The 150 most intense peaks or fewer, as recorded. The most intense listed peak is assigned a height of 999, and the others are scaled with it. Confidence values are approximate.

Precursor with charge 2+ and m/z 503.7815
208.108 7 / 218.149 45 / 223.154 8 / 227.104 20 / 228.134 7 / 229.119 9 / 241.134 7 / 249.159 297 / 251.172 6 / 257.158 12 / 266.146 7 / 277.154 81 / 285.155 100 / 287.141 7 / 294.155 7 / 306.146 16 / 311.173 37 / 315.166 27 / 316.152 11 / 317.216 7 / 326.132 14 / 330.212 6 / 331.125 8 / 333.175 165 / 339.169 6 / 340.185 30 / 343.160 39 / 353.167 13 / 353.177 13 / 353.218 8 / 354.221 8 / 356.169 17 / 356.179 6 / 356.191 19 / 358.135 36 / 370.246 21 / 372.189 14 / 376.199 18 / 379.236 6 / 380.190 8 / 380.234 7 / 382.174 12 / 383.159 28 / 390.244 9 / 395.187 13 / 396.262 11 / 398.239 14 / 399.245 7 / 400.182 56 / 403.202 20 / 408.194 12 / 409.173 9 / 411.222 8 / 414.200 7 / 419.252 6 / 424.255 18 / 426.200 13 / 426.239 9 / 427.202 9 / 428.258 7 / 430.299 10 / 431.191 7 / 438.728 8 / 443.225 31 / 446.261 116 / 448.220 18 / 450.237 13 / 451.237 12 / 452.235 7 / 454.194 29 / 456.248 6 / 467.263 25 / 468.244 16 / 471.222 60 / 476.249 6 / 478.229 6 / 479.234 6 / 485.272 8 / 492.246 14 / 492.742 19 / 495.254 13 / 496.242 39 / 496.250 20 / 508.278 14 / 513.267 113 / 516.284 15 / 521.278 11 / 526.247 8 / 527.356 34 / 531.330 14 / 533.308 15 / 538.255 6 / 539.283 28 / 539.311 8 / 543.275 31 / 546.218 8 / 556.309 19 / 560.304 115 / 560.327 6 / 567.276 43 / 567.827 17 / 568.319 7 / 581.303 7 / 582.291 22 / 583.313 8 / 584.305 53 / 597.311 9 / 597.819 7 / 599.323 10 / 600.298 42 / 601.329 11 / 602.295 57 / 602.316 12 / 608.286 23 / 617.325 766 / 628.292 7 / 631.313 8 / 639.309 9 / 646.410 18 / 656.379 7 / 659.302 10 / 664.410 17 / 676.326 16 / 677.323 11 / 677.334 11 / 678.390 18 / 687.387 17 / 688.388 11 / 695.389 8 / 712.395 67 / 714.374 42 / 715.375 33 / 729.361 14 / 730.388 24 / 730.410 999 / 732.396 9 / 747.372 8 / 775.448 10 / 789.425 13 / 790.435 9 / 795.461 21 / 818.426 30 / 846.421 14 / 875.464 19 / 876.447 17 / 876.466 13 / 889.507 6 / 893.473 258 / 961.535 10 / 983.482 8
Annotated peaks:
m/z 730.41: y(7)
m/z 617.33: y(6)
m/z 249.16: a(2)
m/z 893.47: y(8)
m/z 333.18: y(3)
m/z 446.26: y(4)
m/z 560.30: y(5)
m/z 285.16: internal-LGN
m/z 277.15: b(2)
m/z 712.40: y(7)-18
m/z 400.18: internal-GNLD
m/z 218.15: y(2)
m/z 600.30: y(6)-17
m/z 343.16: internal-NLD
m/z 543.28: y(5)-17
m/z 315.17: y(3)-18
m/z 875.46: y(8)-18
m/z 448.22: internal-YLGN
m/z 876.45: y(8)-17
m/z 398.24: internal-LGNL
m/z 876.47: y(8)-18 iso1
m/z 316.15: y(3)-17
m/z 229.12: internal-LD
m/z 438.73: y(8)-17^2
m/z 414.20: internal-NLDA
m/z 656.38: b(6)-18
m/z 228.13: internal-NL
m/z 399.25: internal-LGNL iso1
Candidate sequences:
1. LYLGNLDAK (0.99)
Formula: C46H75N11O14
Mass error: -1.0 ppm
Matched intensity: 63%
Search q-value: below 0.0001
Species: Caulobacter vibrioides
Neutral mass: 1005.548 Da
Residues the ladder does not order: A8-K9

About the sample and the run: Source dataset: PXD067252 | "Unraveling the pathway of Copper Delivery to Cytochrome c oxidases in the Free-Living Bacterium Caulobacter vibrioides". The sample was sourced from Caulobacter vibrioides NA1000. Recorded for this sample: strain: NA1000; material: whole cells. The digesting enzyme was trypsin. Mass spectrometer: timsTOF Pro.